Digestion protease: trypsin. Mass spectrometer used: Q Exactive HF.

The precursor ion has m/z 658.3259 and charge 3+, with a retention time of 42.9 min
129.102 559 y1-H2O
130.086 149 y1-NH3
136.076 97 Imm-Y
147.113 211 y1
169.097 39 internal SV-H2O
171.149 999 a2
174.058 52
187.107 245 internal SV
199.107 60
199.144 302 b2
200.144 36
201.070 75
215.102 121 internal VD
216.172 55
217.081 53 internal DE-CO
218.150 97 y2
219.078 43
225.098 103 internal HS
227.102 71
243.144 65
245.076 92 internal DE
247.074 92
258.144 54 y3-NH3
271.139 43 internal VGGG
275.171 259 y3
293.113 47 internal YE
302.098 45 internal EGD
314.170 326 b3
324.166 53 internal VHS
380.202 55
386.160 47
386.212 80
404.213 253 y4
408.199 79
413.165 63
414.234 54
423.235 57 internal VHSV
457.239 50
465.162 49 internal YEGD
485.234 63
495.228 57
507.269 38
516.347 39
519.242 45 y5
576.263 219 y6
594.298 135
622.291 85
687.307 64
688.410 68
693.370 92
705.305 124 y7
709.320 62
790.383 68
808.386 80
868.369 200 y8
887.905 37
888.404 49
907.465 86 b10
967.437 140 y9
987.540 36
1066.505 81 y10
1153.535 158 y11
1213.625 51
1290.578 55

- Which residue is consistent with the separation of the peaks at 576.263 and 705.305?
  The match is glutamate (E): gap 129.042, residue mass 129.043.

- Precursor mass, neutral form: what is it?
  The m/z less the proton mass (1.00728), all multiplied by 3, is 1971.956 Da.

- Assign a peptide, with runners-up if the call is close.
  VVDVGGGVHSVVYEGDEGAK (confident)

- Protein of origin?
  6-phosphogluconolactonase (ALT_4358, A0AAN5YU54, Aspergillus lentulus), residues 104 to 123.

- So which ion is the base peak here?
  The signal at m/z 171.149 corresponds to a2, namely the first 2 residues (VV), charge 1+, minus CO.

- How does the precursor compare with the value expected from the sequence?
  The mass error is +1.1 ppm, as the calculated m/z is 658.3252.